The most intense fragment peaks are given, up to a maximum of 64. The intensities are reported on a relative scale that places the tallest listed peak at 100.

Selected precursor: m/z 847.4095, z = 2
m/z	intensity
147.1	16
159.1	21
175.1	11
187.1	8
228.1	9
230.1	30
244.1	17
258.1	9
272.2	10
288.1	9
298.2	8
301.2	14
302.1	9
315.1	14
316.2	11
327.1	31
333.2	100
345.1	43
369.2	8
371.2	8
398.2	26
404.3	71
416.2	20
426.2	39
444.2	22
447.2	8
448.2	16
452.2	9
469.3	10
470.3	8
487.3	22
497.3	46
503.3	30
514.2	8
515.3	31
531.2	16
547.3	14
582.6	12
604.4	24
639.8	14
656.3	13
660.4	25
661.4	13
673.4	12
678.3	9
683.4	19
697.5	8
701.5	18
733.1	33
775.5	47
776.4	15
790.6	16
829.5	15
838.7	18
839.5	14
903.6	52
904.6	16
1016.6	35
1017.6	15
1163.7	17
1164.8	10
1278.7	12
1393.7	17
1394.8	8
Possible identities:
- NDADDFLKDLVDSAR - 99%
Formula: C71H112N20O28
Calculated monoisotopic mass: 1692.7955 Da
Precursor mass error: +5.3 ppm
Taxon: Trypanosoma brucei
Precursor neutral mass: 1692.804 Da
Order taken from the database: S13-A14
Peak labels: 175.1 -> y1, 333.2 -> y3, 448.2 -> y4, 547.3 -> y5, 660.4 -> y6, 775.5 -> y7, 903.6 -> y8, 1016.6 -> y9, 1163.7 -> y10, 582.6 -> y10++, 1278.7 -> y11, 1393.7 -> y12, 697.5 -> y12++, 733.1 -> y13++, 790.6 -> y14++, 230.1 -> b2, 301.2 -> b3, 416.2 -> b4, 531.2 -> b5, 678.3 -> b6, 228.1 -> y2-H2O, 398.2 -> b4-H2O, 514.2 -> b5-NH3, 503.3 -> a5, 838.7 -> p-H2O++, 661.4 -> y6 13C, 776.4 -> y7 13C, 904.6 -> y8 13C, 1017.6 -> y9 13C, 1164.8 -> y10 13C, 1394.8 -> y12 13C

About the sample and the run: Biological source: Trypanosoma brucei. Biotin labelling (100 µM, 20 min), mitochondrial isolation, streptavidin bead pulldown, SDS-aided on-bead precipitation and trypsin digestion; nano-LC on a 65 cm CSH C18 column, Orbitrap Fusion Lumos, DDA with HCD and ion trap MS2. Conditions of this sample: strain: procyclic form 29-13; material: mitochondrial extract; extract: streptavidin pulldown of biotinylated proteins; genotype: RESC6-TurboID, RESC14 RNAi. The sample was digested using trypsin. Instrument used: Orbitrap Fusion Lumos. Fragmentation used: HCD. Fragment tolerance: 0.5 m/z.